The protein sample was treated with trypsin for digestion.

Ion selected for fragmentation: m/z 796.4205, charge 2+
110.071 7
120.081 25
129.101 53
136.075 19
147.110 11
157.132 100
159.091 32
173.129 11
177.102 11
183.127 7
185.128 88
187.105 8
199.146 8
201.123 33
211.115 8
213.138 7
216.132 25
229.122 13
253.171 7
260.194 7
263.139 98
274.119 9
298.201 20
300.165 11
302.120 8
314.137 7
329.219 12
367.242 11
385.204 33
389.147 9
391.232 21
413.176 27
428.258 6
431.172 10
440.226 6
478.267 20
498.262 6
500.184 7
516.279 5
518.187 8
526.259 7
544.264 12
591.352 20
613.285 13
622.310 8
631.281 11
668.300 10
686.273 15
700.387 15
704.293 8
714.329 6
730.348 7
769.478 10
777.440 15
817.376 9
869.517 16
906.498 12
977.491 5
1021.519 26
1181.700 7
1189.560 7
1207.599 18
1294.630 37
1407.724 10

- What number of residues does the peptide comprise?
  The peptide has 14 residues.

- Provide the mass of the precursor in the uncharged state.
  Take the m/z, subtract 1.00728, multiply what remains by 2, and you get 1590.826 Da.

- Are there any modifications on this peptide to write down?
  No.

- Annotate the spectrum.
  263.139: y2, 391.232: y3, 478.267: y4, 591.352: y5, 777.440: y7, 906.498: y8, 1021.519: y9, 1207.599: y10, 1294.630: y11, 1407.724: y12, 185.128: b2, 157.132: a2, 173.129: internal LS-CO, 201.123: internal LS, 216.132: internal SK, 274.119: internal SW, 329.219: internal LSK, 389.147: internal SWD, 518.187: internal SWDE, 120.081: F immonium, 159.091: W immonium

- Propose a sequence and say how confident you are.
  AILSWDESVLSKPF (0.99)

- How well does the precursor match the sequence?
  Compared with the calculated m/z (796.4220), the error amounts to -1.8 ppm.